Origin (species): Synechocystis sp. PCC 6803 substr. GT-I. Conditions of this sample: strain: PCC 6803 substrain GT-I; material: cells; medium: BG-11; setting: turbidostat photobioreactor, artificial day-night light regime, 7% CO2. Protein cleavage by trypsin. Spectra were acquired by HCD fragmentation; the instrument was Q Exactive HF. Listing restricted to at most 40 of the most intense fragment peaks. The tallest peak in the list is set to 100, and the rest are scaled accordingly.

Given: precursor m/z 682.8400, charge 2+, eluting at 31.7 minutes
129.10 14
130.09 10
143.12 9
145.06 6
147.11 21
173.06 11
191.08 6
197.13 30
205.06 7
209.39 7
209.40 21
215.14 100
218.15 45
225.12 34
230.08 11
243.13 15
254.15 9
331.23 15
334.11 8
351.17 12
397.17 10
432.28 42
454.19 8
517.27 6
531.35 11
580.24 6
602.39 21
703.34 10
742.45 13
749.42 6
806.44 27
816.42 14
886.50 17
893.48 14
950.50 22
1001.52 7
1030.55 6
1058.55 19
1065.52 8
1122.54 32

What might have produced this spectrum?
ELGDGSGM[Oxidation]AVTIAK, 99%

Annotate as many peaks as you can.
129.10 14 y1-H2O+
130.09 10 y1-NH3+
143.12 9 n/a
145.06 6 internal GS
147.11 21 y1+
173.06 11 internal GD
191.08 6 n/a
197.13 30 n/a
205.06 7 internal GM[Oxidation]
209.39 7 n/a
209.40 21 n/a
215.14 100 a2+
218.15 45 y2+
225.12 34 b2-H2O+
230.08 11 internal GDG
243.13 15 b2+
254.15 9 n/a
331.23 15 y3+
334.11 8 n/a
351.17 12 n/a
397.17 10 b4-H2O+
432.28 42 y4+
454.19 8 b5-H2O+
517.27 6 n/a
531.35 11 y5+
580.24 6 n/a
602.39 21 y6+
703.34 10 n/a
742.45 13 y8-CH4SO+
749.42 6 y7+
806.44 27 y8+
816.42 14 n/a
886.50 17 y10-CH4SO+
893.48 14 y9+
950.50 22 y10+
1001.52 7 y11-CH4SO+
1030.55 6 n/a
1058.55 19 y12-CH4SO+
1065.52 8 y11+
1122.54 32 y12+